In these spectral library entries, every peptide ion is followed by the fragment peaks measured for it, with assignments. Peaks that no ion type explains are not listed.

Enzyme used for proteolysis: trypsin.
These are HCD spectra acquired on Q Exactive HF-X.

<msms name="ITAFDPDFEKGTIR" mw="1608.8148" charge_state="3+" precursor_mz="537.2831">
<moz>102.057 120.082 175.122 187.146 197.131 215.142 446.277 531.789 574.376 589.305 662.834 698.358 748.880 1062.571 1177.593</moz>
<relInt>117 969 85 483 176 310 100 1000 70 186 120 314 154 254 76</relInt>
<assignment>"imm(E)" "imm(F)" "y1" "a2" "b2-H2O" "b2" "y4" "y9^2+" "y5" "y10^2+" "y11^2+" "y12^2+" "y13^2+" "y9" "y10"</assignment>
</msms>
Confidence in the match: 90%

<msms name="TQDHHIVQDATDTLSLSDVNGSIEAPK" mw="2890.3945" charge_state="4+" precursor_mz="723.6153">
<moz>129.104 147.115 173.131 183.115 201.126 203.069 217.084 226.158 230.116 244.169 298.143 315.207 316.154 444.251 480.244 488.230 537.758 554.935 555.269 557.337 573.278 614.797 619.266 623.802 644.368 672.306 681.316 701.393 731.841 732.344 779.377 788.383 798.410 814.388 815.436 822.894 831.422 831.900 879.436 914.504 959.482 980.463 989.472 1012.506 1029.534 1074.509 1099.542 1116.566 1145.547 1229.641 1316.682</moz>
<relInt>66 94 196 99 234 68 77 84 66 643 70 346 68 200 98 78 213 87 119 113 311 93 87 202 142 88 629 521 802 814 260 266 130 121 1000 880 200 345 108 260 93 67 210 60 294 70 131 424 99 68 63</relInt>
<assignment>"y1-H2O" "y1" "LS-CO internal" "LS-H2O internal" "LS internal" "SD internal" "TD internal" "y2-H2O" "b2" "y2" "EAP internal" "y3" "LSD internal" "y4" "b8^2+" "b13^3+" "b9^2+" "b15^3+" "b15^3+ M+1" "y5" "b10^2+" "b11-H2O^2+" "b5" "b11^2+" "y6" "b12-H2O^2+" "b12^2+" "y7" "b13^2+" "b13^2+ M+1" "b14-H2O^2+" "b14^2+" "y8-NH3" "b7-NH3" "y8" "b15-H2O^2+" "b7" "b15^2+" "b16-H2O^2+" "y9" "b8" "b18-H2O^2+" "b18^2+" "y10-NH3" "y10" "b9" "y11-NH3" "y11" "b10" "y12" "y13"</assignment>
</msms>
Confidence in the match: 99%

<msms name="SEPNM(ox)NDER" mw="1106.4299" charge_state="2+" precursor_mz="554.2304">
<moz>175.122 189.089 212.106 217.085 304.166 397.664 414.191 419.191 437.678 446.190 533.238 588.216 616.278 680.276 730.318 777.296 794.321 827.378 891.376</moz>
<relInt>68 354 73 186 341 31 172 20 110 1000 46 153 45 83 44 21 149 205 309</relInt>
<assignment>"y1" "a2" "PN internal" "b2" "y2" "y6^2+" "y7-CH4SO^2+" "y3" "y7-NH3^2+" "y7^2+" "y4" "PNM(ox)ND internal" "y5-CH4SO" "y5" "y6-CH4SO" "y6-NH3" "y6" "y7-CH4SO" "y7"</assignment>
</msms>
Confidence in the match: 99%